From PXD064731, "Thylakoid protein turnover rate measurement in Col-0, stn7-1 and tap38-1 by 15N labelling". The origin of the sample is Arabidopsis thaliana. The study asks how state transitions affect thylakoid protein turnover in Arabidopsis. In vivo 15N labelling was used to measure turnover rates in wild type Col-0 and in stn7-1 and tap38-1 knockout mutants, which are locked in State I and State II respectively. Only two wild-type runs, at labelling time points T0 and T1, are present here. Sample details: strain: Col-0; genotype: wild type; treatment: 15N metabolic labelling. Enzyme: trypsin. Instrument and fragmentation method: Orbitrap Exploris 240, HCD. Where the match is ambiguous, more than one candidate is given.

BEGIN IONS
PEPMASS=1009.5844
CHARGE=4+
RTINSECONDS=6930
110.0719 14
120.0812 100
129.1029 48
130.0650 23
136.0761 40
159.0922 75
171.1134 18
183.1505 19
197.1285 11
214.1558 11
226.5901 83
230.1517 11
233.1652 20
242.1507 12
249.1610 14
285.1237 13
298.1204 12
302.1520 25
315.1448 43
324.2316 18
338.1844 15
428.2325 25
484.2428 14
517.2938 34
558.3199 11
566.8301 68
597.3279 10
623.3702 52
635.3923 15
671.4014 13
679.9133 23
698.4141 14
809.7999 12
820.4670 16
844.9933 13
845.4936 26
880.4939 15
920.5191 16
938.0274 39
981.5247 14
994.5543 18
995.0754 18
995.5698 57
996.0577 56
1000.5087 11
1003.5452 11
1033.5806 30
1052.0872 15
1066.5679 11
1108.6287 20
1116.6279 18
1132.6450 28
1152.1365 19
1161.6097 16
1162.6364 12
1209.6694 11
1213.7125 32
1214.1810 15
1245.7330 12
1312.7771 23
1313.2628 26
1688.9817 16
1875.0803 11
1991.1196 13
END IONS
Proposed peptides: {"SLHIALNAVNVLLFIWQIPTGLDIVLKVFEFTKWP": "90%"}
PTMs: none
Share of listed intensity explained: 54%
Cleavages seen: 10 of 34
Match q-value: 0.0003
Protein: AT3g61870/F21F14_40 (F21F14.40, Q9M277)
Species: Arabidopsis thaliana
Observed mass: 4034.308 Da
Order not shown by the fragments: S1-H3, I4-L6, N7-A8, V9-N10, F14-Q17, P19-K33, W34-P35
Ions assigned: immonium H 110.0719, immonium F 120.0812, immonium W 159.0922, int. AV 171.1134, int. QI-CO 214.1558, int. TK 230.1517, int. QI 242.1507, y2 302.1520, int. WQ 315.1448, b3 338.1844, int. IWQ 428.2325, int. PTGLD 484.2428, b10^2 517.2938, b11-NH3^2 558.3199, b11^2 566.8301, int. PTGLDI 597.3279, b12^2 623.3702, b6 635.3923, b13-NH3^2 671.4014, b13^2 679.9133, b8 820.4670, y16-H2O^2 938.0274, y17^2 995.5698, b10 1033.5806, y18^2 1052.0872, b11 1132.6450, b12 1245.7330, b24-H2O^2 1312.7771, b24-NH3^2 1313.2628